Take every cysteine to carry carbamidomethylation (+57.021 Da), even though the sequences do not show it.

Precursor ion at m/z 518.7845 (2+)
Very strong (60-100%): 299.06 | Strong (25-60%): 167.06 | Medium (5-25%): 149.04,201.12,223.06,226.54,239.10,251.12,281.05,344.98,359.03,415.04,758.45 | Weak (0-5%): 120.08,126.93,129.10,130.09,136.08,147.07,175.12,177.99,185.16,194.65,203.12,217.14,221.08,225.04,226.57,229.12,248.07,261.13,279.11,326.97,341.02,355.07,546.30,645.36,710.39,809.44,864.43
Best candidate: FMLVGQVSR
Reliability: good
PTMs: none
Formula: C46H77N13O12S
Precursor mass error: +0.9 ppm
Share of listed intensity explained: 10%
Protein match: Vacuolar protein sorting/targeting protein 10 (FOMPIDRAFT_101305, S8F7V6)
Protein positions: 536-544
Precursor neutral mass: 1035.554 Da
Assigned peaks: y1 +R at 175.12, y5 at 546.30, y6 +V at 645.36, y7 +L at 758.45, b2 +FM at 279.11, a2 at 251.12, imm F at 120.08

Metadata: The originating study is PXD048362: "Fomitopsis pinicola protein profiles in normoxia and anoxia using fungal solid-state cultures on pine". The sample material stems from Fomitopsis pinicola. Protein digestion was performed with trypsin. Source instrument: Orbitrap Exploris 480.